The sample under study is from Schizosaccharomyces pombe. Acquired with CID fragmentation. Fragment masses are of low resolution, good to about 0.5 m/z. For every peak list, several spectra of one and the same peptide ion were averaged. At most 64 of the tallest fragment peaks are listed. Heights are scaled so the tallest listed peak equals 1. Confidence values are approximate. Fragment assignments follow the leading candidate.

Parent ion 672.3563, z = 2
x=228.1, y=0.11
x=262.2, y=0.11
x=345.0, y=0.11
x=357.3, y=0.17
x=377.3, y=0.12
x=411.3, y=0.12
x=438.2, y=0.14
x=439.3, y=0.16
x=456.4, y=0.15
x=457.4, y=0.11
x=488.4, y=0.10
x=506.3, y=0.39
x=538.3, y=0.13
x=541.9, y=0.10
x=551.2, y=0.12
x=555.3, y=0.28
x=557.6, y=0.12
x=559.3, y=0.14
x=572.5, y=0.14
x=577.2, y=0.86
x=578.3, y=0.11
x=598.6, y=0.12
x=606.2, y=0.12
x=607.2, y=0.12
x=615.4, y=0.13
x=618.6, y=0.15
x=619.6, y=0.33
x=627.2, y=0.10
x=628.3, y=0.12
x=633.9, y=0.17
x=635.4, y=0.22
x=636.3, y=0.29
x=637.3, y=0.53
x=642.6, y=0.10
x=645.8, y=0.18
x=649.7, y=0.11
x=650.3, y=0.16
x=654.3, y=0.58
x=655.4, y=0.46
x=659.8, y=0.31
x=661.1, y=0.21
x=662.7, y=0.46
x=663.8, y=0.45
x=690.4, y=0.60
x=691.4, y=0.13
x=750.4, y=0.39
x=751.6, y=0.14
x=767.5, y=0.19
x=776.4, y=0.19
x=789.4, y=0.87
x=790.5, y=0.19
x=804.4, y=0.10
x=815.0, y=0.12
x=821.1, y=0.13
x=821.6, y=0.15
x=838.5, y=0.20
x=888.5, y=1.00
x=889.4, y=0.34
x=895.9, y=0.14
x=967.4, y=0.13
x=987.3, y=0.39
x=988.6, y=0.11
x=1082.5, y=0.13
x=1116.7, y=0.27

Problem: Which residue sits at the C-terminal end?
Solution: The residue is lysine (K).

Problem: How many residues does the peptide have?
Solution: 12 residues long.

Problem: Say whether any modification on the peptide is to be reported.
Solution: No modification to report.

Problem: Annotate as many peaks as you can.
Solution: 888.5 = y8 | 789.4 = y7 | 577.2 = y5 | 690.4 = y6 | 654.3 = b6 | 750.4 = b7-NH3 | 506.3 = y4 | 889.4 = y8 isotope | 636.3 = b6-H2O | 555.3 = b5 | 1116.7 = y10 | 838.5 = b8 | 767.5 = b7 | 790.5 = y7 isotope | 357.3 = b3 | 439.3 = b4-NH3 | 438.2 = b4-H2O | 751.6 = b7-NH3 isotope | 967.4 = b9 | 1082.5 = b10 | 691.4 = y6 isotope | 538.3 = b5-NH3 | 377.3 = y3 | 228.1 = b2 | 262.2 = y2 | 578.3 = y5 isotope

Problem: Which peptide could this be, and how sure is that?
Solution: LNEVVVLAEDDK
ID confidence: 0.99

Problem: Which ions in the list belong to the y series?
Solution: y2, y3, y4, y5, y6, y7, y8 and y10.

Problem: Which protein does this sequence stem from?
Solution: Uncharacterized protein C56F8.02 (SPAC56F8.02, Q10250), residues 563 to 574.

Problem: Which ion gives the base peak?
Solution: The identity of the m/z 888.5 peak is y8: the last 8 residues (VVLAEDDK), charge 1+.

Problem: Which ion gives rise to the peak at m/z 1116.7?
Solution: The ion observed at m/z 1116.7 is y10. It represents the last 10 residues (EVVVLAEDDK), charge 1+.